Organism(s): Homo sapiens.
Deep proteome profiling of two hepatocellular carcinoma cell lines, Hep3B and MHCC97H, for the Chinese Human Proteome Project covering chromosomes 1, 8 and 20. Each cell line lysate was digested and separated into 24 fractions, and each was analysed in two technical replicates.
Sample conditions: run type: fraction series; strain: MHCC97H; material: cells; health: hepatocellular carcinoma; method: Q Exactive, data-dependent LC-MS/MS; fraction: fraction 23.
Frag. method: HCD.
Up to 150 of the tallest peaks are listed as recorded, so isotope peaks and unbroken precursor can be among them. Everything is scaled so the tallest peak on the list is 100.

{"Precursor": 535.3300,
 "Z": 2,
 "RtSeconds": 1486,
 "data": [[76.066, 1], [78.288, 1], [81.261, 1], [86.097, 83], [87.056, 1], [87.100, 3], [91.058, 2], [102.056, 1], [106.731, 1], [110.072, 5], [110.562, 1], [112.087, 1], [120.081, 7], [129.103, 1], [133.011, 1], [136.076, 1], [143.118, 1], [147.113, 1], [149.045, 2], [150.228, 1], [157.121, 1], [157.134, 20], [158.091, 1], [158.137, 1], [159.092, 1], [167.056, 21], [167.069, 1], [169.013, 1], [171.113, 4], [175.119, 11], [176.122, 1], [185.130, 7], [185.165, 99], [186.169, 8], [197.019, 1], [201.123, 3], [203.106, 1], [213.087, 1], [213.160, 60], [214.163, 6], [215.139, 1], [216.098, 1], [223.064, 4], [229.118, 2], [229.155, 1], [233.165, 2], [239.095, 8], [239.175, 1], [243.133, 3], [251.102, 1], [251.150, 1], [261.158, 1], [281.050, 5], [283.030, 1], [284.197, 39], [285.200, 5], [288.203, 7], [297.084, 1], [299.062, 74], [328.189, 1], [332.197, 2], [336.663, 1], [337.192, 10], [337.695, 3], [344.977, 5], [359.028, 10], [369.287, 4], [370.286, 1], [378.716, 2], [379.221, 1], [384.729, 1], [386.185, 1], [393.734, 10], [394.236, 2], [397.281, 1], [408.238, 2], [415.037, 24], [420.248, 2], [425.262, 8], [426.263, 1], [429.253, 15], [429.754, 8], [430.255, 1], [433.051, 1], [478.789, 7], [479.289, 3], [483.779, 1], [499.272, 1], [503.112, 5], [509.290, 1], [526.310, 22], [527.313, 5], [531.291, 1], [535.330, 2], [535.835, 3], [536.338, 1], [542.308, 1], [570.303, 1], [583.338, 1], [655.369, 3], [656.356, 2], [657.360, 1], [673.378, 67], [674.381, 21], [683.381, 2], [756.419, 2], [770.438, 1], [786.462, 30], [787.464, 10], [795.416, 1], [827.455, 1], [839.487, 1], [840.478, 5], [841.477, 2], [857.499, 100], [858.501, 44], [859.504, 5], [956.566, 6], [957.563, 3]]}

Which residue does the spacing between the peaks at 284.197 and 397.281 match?
Gap 113.084: leucine or isoleucine (L/I), residue mass 113.084.

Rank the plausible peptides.
1) LVAIFTHLR (99%)

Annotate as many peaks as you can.
86.10 -> imm L/I, 87.10 -> imm L/I 13C, 110.07 -> imm H, 112.09 -> imm R-NH3, 120.08 -> imm F, 143.12 -> VA-CO internal, 157.13 -> AI-CO internal, 158.09 -> y1-NH3+, 158.14 -> AI-CO internal 13C, 171.11 -> VA internal, 175.12 -> y1+, 176.12 -> y1+ 13C, 185.13 -> AI internal, 185.17 -> a2+, 186.17 -> a2+ 13C, 213.16 -> b2+, 214.16 -> b2+ 13C, 233.17 -> IF-CO internal, 251.15 -> HL internal, 261.16 -> IF internal, 284.20 -> b3+, 285.20 -> b3+ 13C, 288.20 -> y2+, 328.19 -> y5-H2O++, 332.20 -> AIF internal, 337.19 -> y5++, 337.70 -> y5++ 13C, 369.29 -> a4+, 384.73 -> y6-H2O++, 386.19 -> FTH internal, 393.73 -> y6++, 394.24 -> y6++ 13C, 397.28 -> b4+, 408.24 -> y3-NH3+, 420.25 -> y7-H2O++, 425.26 -> y3+, 426.26 -> y3+ 13C, 429.25 -> y7++, 429.75 -> y7++ 13C, 430.26 -> y7++ 13C2, 478.79 -> y8++, 479.29 -> y8++ 13C, 526.31 -> y4+, 527.31 -> y4+ 13C, 535.33 -> p++, 655.37 -> y5-H2O+, 656.36 -> y5-NH3+, 657.36 -> y5-NH3+ 13C, 673.38 -> y5+, 674.38 -> y5+ 13C, 786.46 -> y6+, 787.46 -> y6+ 13C, 839.49 -> y7-H2O+, 840.48 -> y7-NH3+, 841.48 -> y7-NH3+ 13C, 857.50 -> y7+, 858.50 -> y7+ 13C, 859.50 -> y7+ 13C2, 956.57 -> y8+, 957.56 -> y8+ 13C

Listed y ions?
y1, y2, y3, y4, y5, y6, y7 and y8.

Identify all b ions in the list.
b2, b3 and b4.